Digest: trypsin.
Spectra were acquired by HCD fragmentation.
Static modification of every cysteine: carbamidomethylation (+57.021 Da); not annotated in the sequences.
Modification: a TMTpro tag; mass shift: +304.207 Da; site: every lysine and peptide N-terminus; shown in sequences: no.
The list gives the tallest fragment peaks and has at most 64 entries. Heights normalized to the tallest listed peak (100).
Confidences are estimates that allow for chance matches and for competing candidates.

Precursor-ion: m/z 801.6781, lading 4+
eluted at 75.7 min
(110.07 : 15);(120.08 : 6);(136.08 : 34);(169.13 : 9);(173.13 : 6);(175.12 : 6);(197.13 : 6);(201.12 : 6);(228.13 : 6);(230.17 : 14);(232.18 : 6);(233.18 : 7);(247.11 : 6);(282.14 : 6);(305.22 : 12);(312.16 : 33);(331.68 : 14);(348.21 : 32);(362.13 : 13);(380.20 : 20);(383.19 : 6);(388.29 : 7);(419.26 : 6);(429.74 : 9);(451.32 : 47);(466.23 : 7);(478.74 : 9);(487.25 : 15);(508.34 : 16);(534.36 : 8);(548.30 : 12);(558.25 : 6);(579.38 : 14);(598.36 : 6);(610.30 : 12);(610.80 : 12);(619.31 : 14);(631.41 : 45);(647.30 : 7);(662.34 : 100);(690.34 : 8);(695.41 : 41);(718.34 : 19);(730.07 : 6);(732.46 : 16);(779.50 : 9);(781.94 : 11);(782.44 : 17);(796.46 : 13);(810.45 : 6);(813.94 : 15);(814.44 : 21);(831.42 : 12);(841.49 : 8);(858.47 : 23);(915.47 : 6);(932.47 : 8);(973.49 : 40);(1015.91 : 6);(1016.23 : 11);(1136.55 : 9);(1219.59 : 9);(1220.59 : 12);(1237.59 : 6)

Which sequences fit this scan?
NENPVDYTVQIPPSTTYAITPM(ox)K
Posterior probability: 0.99

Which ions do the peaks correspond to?
ion	m/z
y1	451.32
y2	598.36
y3	695.41
y3 2+	348.21
y4	796.46
y12 2+	813.94
b1	419.26
b2	548.30
b3	662.34
b5	858.47
b6	973.49
b7	1136.55
y2-CH4SO	534.36
y3-CH4SO	631.41
y4-CH4SO	732.46
y12-CH4SO 2+	781.94
b8-H2O	1219.59
int(PV-CO)	169.13
int(TV-CO)	173.13
int(PV)	197.13
int(TV)	201.12
int(VQ)	228.13
int(PPS)	282.14
int(PVD)	312.16
int(PPST)	383.19
int(PPSTTY)	647.30
immonium Y	136.08
cleaved tag	305.22
y12-CH4SO 2+ iso1	782.44
y12 2+ iso1	814.44
b8-H2O iso1	1220.59

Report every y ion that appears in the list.
y1, y2, y3, y4 and y12.

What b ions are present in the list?
b1, b2, b3, b5, b6 and b7.

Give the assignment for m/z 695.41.
The peak at m/z 695.41 belongs to y3, i.e. the last 3 residues (PMK), charge 1+.